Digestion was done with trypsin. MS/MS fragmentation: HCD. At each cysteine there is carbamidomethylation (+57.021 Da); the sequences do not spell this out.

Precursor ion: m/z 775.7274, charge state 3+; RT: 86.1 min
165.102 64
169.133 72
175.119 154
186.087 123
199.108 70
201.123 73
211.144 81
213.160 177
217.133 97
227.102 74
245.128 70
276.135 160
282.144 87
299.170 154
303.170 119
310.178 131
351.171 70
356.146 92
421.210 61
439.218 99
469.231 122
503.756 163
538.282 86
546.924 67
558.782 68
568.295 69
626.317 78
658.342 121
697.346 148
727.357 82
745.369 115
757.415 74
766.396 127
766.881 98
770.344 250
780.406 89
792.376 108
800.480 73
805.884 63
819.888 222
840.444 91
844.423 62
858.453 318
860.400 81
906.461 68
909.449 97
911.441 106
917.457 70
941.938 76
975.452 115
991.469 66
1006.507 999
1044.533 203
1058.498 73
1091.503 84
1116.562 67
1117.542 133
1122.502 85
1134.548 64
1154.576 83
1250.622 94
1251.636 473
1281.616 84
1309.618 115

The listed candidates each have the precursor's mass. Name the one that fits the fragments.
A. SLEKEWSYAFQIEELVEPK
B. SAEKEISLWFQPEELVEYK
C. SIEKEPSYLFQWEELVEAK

B fits best.

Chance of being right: 99%
Annotation:
m/z 310.178: y2
m/z 356.146: PEE internal
m/z 421.210: y3-H2O
m/z 439.218: y3
m/z 469.231: PEEL internal
m/z 503.756: y8^2
m/z 538.282: y4
m/z 558.782: y9-H2O^2
m/z 568.295: PEELV internal
m/z 658.342: b6
m/z 727.357: b7-H2O
m/z 745.369: b7
m/z 780.406: y6
m/z 840.444: b8-H2O
m/z 858.453: b8
m/z 909.449: y7
m/z 1006.507: y8
m/z 1044.533: b9
m/z 1116.562: y9-H2O
m/z 1117.542: y9-NH3
m/z 1134.548: y9
m/z 1281.616: y10